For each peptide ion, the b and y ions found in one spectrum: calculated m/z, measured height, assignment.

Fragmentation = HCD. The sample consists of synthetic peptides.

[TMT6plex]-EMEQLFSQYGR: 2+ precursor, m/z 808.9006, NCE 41
747.354|999 = b4
359.213|619 = b1
619.296|619 = b3
175.119|470 = y1
860.439|470 = b5
490.253|350 = b2
757.363|160 = y6
232.140|150 = y2
395.204|150 = y3
998.505|140 = y8
610.294|130 = y5
870.447|120 = y7
1127.548|120 = y9
1258.589|120 = y10
523.262|110 = y4
1007.507|100 = b6
1094.539|60 = b7

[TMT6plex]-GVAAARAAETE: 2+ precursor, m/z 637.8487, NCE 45
528.334|999 = b4
457.297|599 = b3
599.371|420 = b5
287.192|400 = b1
386.260|360 = b2
378.240|330 = b6^2
249.108|310 = y2
148.060|250 = y1
513.798|210 = b9^2
889.437|190 = y9
988.506|160 = y10
818.400|110 = y8
747.363|70 = y7
413.758|50 = b7^2
449.277|50 = b8^2
564.322|50 = b10^2
676.326|50 = y6

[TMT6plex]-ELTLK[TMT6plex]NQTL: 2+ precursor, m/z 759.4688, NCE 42
359.213|999 = b1
573.345|759 = b3
472.297|559 = b2
686.429|350 = b4
643.398|200 = b7^2
832.509|200 = y5
579.368|180 = b6^2
522.347|170 = b5^2
1046.641|110 = y7
945.593|90 = y6
473.300|80 = y6^2
1159.725|70 = y8
693.922|50 = b8^2
132.102|20 = y1
233.150|20 = y2

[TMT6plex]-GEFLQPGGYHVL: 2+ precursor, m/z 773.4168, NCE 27
658.335|999 = b10^2
707.869|699 = b11^2
804.445|380 = b5
742.388|190 = y7
1178.604|190 = b9
368.229|140 = y3
676.387|70 = b4
1015.541|60 = b8
645.336|50 = y6
416.234|30 = b2
531.293|20 = y4
563.303|20 = b3
958.520|20 = b7
588.314|10 = y5

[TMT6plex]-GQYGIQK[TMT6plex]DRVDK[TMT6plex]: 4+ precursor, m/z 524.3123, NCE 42
635.335|999 = b4
415.250|859 = b2
376.276|849 = y1
373.740|829 = y4^2
674.885|500 = b8^2
491.303|470 = y2
573.658|440 = b11^3
590.371|400 = y3
502.293|350 = b9^3
748.419|250 = b5
578.314|230 = b3
287.192|170 = b1
603.353|160 = y11^3
617.371|140 = b7^2
560.666|130 = y10^3
876.478|110 = b6
758.964|100 = y9^2
506.312|90 = y9^3
673.911|80 = y7^2
840.496|80 = y10^2
431.253|70 = y5^2
609.882|60 = y6^2
487.305|40 = y8^3

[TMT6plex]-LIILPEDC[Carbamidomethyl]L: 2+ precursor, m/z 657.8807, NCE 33
682.506|999 = b4
569.422|529 = b3
456.338|260 = b2
292.133|200 = y2
633.255|180 = y5
1023.629|160 = b7
343.254|120 = b1
908.602|100 = b6
407.159|50 = y3
132.102|20 = y1
746.339|20 = y6

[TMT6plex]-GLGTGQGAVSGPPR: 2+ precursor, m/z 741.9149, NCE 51
287.192|999 = b1
800.446|527 = b7
175.119|439 = y1
558.345|417 = b4
457.297|406 = b3
400.276|384 = b2
615.366|351 = b5
743.425|318 = b6
426.246|220 = y4
871.484|209 = b8
272.172|187 = y2
369.224|187 = y3
513.278|121 = y5
740.405|66 = y8
612.346|44 = y6
925.485|33 = y10
970.552|33 = b9
683.383|22 = y7
1083.554|22 = y12
868.464|11 = y9
1057.584|11 = b10

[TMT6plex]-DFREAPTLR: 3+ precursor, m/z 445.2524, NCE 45
345.197|999 = b1
175.119|919 = y1
486.303|390 = y4
557.341|250 = y5
389.208|230 = b4^2
492.266|230 = b2
324.687|200 = b3^2
424.727|190 = b5^2
686.383|190 = y6
495.280|170 = y8^2
389.251|140 = y3
288.203|120 = y2
243.655|60 = y4^2
473.253|60 = b6^2
421.746|20 = y7^2
523.777|20 = b7^2
777.409|10 = b4
848.446|10 = b5

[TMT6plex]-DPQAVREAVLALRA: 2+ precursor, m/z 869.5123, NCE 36
690.396|999 = b11^2
824.988|999 = b13^2
654.877|666 = b10^2
713.467|666 = y7
746.938|666 = b12^2
842.509|666 = y8
430.277|333 = y4
543.361|333 = y5
642.430|333 = y6

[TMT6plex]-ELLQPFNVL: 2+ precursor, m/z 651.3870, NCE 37
713.440|999 = b4
585.381|529 = b3
472.297|320 = b2
359.213|100 = b1
231.170|60 = y2
957.561|50 = b6
1071.604|50 = b7
132.102|10 = y1
589.334|10 = y5
810.492|10 = b5

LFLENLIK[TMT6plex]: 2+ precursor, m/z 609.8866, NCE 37
489.360|999 = y2
376.276|929 = y1
261.160|569 = b2
716.487|410 = y4
845.529|310 = y5
602.444|290 = y3
958.613|170 = y6
374.244|80 = b3
617.329|30 = b5
503.286|20 = b4
730.413|20 = b6

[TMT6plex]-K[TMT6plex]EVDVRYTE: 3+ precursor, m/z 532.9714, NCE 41
465.787|999 = b4^2
667.341|869 = y5
358.739|180 = b2^2
515.321|120 = b5^2
249.108|100 = y2
148.060|80 = y1
408.273|70 = b3^2
782.368|60 = y6
881.436|60 = y7
1010.479|50 = y8
294.218|40 = b1^2
568.273|40 = y4
930.566|40 = b4
412.171|30 = y3
1029.635|20 = b5

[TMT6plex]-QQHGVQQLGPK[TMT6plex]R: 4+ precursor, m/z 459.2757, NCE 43
175.119|999 = y1
486.287|669 = b2
358.229|549 = b1
340.688|380 = b4^2
606.375|340 = y9^2
312.177|290 = b3^2
528.330|230 = y7^2
390.222|100 = b5^2
454.251|100 = b6^2
577.864|100 = y8^2
343.729|80 = y4^2
400.271|60 = y5^2
680.368|60 = b4
686.451|60 = y4
623.346|40 = b3
315.218|30 = y3^2
464.301|30 = y6^2
518.280|30 = b7^2
799.535|30 = y5
674.904|20 = y10^2